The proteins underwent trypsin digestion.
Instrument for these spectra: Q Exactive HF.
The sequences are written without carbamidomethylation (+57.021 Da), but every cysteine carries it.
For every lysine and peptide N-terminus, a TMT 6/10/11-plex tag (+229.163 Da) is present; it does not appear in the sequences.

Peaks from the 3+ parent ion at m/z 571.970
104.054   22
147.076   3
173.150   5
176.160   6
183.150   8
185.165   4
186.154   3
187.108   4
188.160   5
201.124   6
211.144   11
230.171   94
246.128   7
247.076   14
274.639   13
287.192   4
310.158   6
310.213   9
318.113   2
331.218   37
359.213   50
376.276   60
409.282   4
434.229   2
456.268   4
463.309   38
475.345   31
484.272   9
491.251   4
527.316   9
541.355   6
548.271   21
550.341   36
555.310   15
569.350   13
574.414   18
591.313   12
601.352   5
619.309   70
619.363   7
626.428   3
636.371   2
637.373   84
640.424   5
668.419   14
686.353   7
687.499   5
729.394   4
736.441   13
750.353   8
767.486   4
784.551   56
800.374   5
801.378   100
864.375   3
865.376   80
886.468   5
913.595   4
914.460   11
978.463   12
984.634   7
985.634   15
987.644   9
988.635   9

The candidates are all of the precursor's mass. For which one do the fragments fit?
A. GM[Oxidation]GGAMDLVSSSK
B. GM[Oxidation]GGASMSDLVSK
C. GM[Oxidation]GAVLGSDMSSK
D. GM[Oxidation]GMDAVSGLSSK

GM[Oxidation]GGAMDLVSSSK, listed as A.

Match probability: 99%
Assignments: 801.378 (b7-CH4SO); 230.171 (whole tag); 637.373 (y4); 865.376 (b7); 619.309 (b5); 376.276 (y1); 463.309 (y2); 550.341 (y3); 104.054 (M immonium); 548.271 (b4); 555.310 (b5-CH4SO); 247.076 (MD internal); 736.441 (y5); 591.313 (a5); 978.463 (b8); 914.460 (b8-CH4SO); 484.272 (b4-CH4SO); 750.353 (b6); 619.363 (y4-H2O); 686.353 (b6-CH4SO); 491.251 (b3); 287.192 (b1); 187.108 (VS internal); 318.113 (AMD internal); 434.229 (b2)